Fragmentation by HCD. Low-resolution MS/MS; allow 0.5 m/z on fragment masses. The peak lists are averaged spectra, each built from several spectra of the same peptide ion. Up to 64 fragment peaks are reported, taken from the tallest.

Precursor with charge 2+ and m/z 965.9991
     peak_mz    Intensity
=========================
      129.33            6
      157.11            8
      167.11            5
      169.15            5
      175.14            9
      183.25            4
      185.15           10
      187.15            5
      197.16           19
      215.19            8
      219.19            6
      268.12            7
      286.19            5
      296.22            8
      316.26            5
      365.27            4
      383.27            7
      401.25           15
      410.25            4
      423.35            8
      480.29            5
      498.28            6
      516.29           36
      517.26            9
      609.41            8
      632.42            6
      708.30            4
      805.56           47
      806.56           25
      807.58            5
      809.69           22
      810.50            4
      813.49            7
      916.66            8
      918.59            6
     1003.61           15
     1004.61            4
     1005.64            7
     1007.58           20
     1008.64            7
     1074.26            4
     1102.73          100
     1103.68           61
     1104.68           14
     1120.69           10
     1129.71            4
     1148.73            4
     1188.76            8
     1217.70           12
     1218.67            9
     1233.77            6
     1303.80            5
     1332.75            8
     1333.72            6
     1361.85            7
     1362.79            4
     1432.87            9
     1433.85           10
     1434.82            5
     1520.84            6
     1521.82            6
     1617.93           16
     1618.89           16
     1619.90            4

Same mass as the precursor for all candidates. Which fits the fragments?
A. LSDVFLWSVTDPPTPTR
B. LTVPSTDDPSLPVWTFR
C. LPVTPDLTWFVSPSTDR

B

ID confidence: 0.99
Marked peaks: 1102.73 is y9 | 1103.68 is y9 M+1 | 805.56 is y6 | 806.56 is y6 M+1 | 809.69 is y14^2 | 197.16 is b2-18 | 1617.93 is y14 | 1618.89 is y14 M+1 | 1217.70 is y10 | 1433.85 is y12 | 1218.67 is y10 M+1 | 175.14 is y1 | 157.11 is y1-18 | 609.41 is y4 | 1332.75 is y11 | 215.19 is b2 | 296.22 is b3-18 | 423.35 is y3 | 383.27 is a4 | 1005.64 is y8 | 1521.82 is y13 M+1 | 498.28 is b5 | 918.59 is y7 | 1520.84 is y13 | 1333.72 is y11 M+1 | 480.29 is b5-18 | 1434.82 is y12 M+1 | 286.19 is a3 | 187.15 is a2